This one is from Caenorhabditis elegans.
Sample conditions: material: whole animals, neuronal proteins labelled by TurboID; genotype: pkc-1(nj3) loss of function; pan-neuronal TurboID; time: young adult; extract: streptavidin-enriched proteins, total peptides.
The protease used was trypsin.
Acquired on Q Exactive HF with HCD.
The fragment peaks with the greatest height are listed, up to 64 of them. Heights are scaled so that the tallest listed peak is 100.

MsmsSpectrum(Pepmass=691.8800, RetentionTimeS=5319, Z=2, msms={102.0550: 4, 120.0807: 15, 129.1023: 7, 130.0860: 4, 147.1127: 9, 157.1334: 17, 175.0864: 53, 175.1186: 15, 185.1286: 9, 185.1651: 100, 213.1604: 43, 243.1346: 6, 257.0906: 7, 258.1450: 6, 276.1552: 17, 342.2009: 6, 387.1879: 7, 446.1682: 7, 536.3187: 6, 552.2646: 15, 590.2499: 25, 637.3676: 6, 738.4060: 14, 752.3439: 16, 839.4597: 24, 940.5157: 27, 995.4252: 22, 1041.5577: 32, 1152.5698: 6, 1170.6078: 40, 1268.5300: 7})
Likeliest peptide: VIETTTTTTFIR, probability 99%
Mods: none
Calculated monoisotopic mass: 1381.7453 Da
Error: +0.1 ppm
Intensity explained: 60%
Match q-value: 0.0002
Measured neutral mass: 1381.745 Da
Residues the ladder does not order: V1-I2, T9-I11
Peak identities: y1 175.1186; y4 536.3187; y5 637.3676; y6 738.4060; y7 839.4597; y8 940.5157; y9 1041.5577; y10 1170.6078; b2 213.1604; b3 342.2009; y10-H2O 1152.5698; a2 185.1651; internal IE 243.1346; imm(E) 102.0550; imm(F) 120.0807